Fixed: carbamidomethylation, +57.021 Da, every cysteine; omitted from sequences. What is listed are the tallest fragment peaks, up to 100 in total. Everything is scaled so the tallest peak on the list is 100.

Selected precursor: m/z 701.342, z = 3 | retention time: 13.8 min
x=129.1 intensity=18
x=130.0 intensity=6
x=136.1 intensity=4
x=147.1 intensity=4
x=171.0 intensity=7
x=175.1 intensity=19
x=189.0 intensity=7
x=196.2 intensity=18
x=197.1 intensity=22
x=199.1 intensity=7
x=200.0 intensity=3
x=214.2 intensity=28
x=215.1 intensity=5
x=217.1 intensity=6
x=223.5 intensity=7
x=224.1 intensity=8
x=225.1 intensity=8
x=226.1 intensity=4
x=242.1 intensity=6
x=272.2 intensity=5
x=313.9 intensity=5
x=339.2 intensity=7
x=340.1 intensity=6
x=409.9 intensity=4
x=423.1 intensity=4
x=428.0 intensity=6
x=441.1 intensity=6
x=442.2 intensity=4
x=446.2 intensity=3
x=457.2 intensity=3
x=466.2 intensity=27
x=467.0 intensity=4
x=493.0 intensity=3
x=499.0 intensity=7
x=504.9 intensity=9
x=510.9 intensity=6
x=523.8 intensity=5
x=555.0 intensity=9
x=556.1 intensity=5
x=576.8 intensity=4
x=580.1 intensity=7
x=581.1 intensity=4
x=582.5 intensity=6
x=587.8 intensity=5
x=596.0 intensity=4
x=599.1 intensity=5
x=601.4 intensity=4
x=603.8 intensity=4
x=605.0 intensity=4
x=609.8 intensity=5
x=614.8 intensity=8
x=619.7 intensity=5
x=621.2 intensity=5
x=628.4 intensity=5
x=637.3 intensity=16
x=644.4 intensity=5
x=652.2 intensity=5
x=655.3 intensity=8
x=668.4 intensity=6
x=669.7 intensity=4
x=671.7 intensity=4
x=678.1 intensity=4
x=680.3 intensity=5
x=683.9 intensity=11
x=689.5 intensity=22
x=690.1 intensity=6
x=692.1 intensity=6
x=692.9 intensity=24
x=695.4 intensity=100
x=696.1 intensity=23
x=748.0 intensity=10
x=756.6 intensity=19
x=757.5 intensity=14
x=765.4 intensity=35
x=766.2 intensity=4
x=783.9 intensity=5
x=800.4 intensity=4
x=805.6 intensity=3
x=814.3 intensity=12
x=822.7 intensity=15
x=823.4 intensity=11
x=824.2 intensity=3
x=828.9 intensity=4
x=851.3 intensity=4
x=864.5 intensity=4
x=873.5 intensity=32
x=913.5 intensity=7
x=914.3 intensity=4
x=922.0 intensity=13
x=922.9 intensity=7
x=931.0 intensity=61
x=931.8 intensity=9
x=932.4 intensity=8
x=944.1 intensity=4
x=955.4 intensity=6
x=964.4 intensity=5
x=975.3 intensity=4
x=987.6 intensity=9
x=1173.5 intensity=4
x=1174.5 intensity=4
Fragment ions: precursor-H2O+++ = 695.4, y15++ = 931.0, y12++ = 765.4, y14++ = 873.5, a2 = 214.2, y7++ = 466.2, y12-H2O++ = 756.6, y1 = 175.1, y10++ = 637.3, y13++ = 822.7, y15-H2O++ = 922.0, y16++ = 987.6, b2-NH3 = 225.1, b2 = 242.1, y8++ = 523.8, y3 = 446.2
Putative peptide: QLDTDQQNLDLKEDRDR
Probability: 99%
Modifications: none
Formula: C84H140N28O35
Calculated mass: 2101.0036 Da
Matched intensity: 41%
Organism: Drosophila melanogaster
Precursor neutral mass: 2101.004 Da
Order not shown by the fragments: N8-L9, L11-D14, R15-D16

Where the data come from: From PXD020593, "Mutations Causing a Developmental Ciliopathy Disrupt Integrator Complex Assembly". Species listed for the study: Drosophila melanogaster and Homo sapiens. The sample: strain: S2. Proteins were digested with trypsin. Spectra were acquired on Orbitrap Fusion. Expect fragment mass errors of up to 0.5 m/z.